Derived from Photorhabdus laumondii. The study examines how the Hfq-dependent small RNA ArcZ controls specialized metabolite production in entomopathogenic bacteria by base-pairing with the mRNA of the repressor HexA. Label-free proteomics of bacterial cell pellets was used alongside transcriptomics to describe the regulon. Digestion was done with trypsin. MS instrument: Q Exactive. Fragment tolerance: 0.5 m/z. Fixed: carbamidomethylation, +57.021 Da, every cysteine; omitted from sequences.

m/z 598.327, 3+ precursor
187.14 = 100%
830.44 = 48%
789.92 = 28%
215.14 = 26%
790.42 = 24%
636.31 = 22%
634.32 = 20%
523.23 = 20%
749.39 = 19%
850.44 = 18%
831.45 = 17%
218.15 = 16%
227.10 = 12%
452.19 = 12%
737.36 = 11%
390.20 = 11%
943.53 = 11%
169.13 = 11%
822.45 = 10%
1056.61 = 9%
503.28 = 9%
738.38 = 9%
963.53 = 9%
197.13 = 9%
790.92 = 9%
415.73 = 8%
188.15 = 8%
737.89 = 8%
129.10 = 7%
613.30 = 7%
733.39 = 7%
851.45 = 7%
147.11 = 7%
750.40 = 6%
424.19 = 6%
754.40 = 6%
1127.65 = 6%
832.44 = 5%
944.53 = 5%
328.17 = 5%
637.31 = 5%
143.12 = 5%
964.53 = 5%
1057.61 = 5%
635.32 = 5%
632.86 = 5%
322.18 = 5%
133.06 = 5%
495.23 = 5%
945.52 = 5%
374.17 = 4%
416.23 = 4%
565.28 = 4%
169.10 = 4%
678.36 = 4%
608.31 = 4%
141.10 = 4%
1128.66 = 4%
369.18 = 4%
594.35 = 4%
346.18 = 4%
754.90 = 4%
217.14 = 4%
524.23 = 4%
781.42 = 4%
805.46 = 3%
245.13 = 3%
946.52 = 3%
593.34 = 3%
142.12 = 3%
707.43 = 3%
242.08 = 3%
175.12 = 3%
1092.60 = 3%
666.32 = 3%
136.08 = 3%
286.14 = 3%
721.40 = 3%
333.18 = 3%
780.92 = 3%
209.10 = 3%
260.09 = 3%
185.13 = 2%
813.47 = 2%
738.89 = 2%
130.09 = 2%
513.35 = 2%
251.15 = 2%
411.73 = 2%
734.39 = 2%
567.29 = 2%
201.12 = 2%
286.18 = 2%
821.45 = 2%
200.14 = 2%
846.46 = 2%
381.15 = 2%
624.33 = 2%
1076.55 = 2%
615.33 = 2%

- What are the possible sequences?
  KNPM(ox)FTLDERITLAK (98%)

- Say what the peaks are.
  147.11 → y1+
215.14 → a2+
218.15 → y2+
415.73 → y7++ or b7-H2O++
634.32 → b5+
635.32 → b5+ isotope
830.44 → y7+
831.45 → y7+ isotope
963.53 → b8+
964.53 → b8+ isotope
1092.60 → b9+

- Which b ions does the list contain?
  b5, b8 and b9.

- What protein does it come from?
  Phosphopantetheine adenylyltransferase (coaD, Q7MY37), residues 42 to 56.

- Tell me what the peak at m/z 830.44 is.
  m/z 830.44 is due to y7+, that is, the last 7 residues (ERITLAK), charge 1+.

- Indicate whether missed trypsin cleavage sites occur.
  Yes; the enzyme missed 2, after K1 and R10.